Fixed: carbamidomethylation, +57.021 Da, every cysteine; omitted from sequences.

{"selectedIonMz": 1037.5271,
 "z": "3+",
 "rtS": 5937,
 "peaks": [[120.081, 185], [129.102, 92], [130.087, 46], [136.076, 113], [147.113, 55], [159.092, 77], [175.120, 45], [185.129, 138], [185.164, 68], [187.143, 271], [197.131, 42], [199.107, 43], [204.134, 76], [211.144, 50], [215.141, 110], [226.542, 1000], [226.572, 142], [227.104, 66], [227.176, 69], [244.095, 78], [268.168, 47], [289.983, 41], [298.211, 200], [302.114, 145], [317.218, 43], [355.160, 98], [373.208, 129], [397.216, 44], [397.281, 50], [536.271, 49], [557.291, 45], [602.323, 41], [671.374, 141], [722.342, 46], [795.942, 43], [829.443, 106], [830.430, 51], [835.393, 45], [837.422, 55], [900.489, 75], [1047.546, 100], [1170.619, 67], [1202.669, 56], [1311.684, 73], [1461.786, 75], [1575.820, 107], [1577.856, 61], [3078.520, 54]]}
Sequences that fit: {"AILVPLGEYFQVQDDFLDFAGTPEQIGK": "90%"}
Modifications: none; Monoisotopic mass: 3109.5648 Da; Mass error: -1.7 ppm; Bond coverage: 10 of 27; Protein match: (2E,6E)-farnesyl diphosphate synthase (FOMPIDRAFT_1015216, S8FWU0); Residues: 233-260
Peaks accounted for: [(147.113, "y1"), (204.134, "y2"), (317.218, "y3"), (671.374, "y6"), (829.443, "y8"), (900.489, "y9"), (1047.546, "y10"), (185.129, "b2"), (298.211, "b3"), (397.281, "b4"), (129.102, "y1-H2O"), (130.087, "y1-NH3"), (557.291, "y5-NH3"), (355.160, "PEQ internal"), (120.081, "immonium F"), (136.076, "immonium Y")]

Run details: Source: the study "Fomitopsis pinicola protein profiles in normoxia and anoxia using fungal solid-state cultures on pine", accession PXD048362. Biological source: Fomitopsis pinicola. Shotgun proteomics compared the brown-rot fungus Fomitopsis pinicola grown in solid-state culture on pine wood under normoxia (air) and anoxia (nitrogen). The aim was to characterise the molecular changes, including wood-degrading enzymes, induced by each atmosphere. The protein sample was treated with trypsin for digestion. Analysis was carried out on Orbitrap Exploris 480.